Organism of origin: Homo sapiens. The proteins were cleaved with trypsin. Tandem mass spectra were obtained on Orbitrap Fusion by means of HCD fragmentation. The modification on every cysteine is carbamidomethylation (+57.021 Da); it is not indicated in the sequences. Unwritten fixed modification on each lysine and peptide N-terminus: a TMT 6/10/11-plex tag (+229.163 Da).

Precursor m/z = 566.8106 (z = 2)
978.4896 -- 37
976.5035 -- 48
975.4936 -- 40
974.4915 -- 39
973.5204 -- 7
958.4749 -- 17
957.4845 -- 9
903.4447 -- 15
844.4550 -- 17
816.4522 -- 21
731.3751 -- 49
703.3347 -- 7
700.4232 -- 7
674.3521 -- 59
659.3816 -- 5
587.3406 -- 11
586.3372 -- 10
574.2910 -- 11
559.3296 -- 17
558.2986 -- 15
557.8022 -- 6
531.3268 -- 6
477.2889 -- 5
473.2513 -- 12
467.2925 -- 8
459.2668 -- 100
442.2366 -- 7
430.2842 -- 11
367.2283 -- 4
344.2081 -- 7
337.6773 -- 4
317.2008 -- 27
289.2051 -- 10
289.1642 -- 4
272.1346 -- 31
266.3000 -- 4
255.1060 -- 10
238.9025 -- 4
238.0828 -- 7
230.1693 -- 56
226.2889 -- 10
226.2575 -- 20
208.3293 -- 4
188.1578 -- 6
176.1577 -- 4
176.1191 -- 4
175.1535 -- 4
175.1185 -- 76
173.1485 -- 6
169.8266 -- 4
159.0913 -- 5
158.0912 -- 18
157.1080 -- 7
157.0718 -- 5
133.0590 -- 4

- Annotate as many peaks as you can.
  175.1185 (y1 +R), 289.1642 (y2 +N), 459.2668 (y4 +GL), 574.2910 (y5 +D), 703.3347 (y6 +E), 317.2008 (b1 +S), 430.2842 (b2 +L), 559.3296 (b3 +E), 674.3521 (b4 +D), 731.3751 (b5 +G), 844.4550 (b6 +L), 157.1080 (y1-H2O), 158.0912 (y1-NH3), 272.1346 (y2-NH3), 442.2366 (y4-NH3), 289.2051 (a1), 531.3268 (a3), 557.8022 (precursor-H2O++), 558.2986 (precursor-NH3++), 230.1693 (cleaved tag)

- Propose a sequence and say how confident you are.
  SLEDGLNR [0.99]

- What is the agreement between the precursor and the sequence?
  The expected m/z is 566.8116, making the error -1.8 ppm.